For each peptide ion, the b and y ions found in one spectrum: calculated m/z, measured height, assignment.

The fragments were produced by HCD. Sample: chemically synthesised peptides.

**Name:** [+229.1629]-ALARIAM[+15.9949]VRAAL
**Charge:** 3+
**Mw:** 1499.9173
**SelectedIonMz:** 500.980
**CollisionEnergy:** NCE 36
132.102|40 [y1],
203.139|20 [y2],
301.207|20 [b1],
321.218|100 [b4^2+],
413.279|20 [b6^2+],
414.291|33 [b2],
430.277|13 [y4],
485.328|33 [b3],
486.797|27 [b7^2+],
529.346|27 [y5],
676.381|7 [y6],
747.418|13 [y7]

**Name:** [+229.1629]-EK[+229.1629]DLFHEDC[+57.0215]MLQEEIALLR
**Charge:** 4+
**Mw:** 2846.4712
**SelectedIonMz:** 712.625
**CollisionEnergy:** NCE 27
175.119|12 [y1],
288.203|15 [y2],
401.287|18 [y3],
416.252|10 [b3^2+],
472.324|43 [y4],
486.280|15 [y8^2+],
491.598|40 [b8^3+],
544.941|100 [b9^3+],
546.329|10 [b5^2+],
585.408|40 [y5],
588.621|99 [b10^3+],
614.858|18 [b6^2+],
626.316|67 [b11^3+],
669.002|77 [b12^3+],
679.379|10 [b7^2+],
712.016|50 [b13^3+],
714.451|36 [y6],
736.893|19 [b8^2+],
755.031|43 [b14^3+],
792.725|10 [b15^3+],
816.908|20 [b9^2+],
843.493|76 [y7],
854.099|7 [b17^3+],
882.428|44 [b10^2+],
938.971|41 [b11^2+],
971.552|60 [y8],
1084.636|20 [y9],
1132.042|9 [b14^2+]

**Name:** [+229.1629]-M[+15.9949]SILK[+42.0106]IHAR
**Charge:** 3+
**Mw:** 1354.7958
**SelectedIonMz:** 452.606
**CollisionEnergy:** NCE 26
175.119|12 [y1],
192.111|24 [y3^2+],
246.156|28 [y2],
248.653|20 [y4^2+],
333.706|26 [y5^2+],
377.206|5 [b1],
383.215|89 [y3],
390.248|29 [y6^2+],
430.759|22 [b5^2+],
446.790|1 [y7^2+],
464.238|25 [b2],
490.306|1 [y8^2+],
496.299|100 [y4],
555.831|11 [b7^2+],
577.322|41 [b3],
591.349|4 [b8^2+],
666.405|61 [y5],
690.406|24 [b4],
779.489|27 [y6],
860.511|16 [b5],
973.595|6 [b6]

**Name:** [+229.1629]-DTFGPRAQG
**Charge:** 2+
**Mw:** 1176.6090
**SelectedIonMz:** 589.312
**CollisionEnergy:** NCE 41
204.098|5 [y2],
275.135|3 [y3],
345.197|31 [b1],
431.236|3 [y4],
446.245|29 [b2],
452.248|17 [b6^2+],
528.289|10 [y5],
551.796|3 [b8^2+],
585.310|19 [y6],
593.313|41 [b3],
650.335|88 [b4],
732.379|18 [y7],
747.387|5 [b5],
833.426|100 [y8]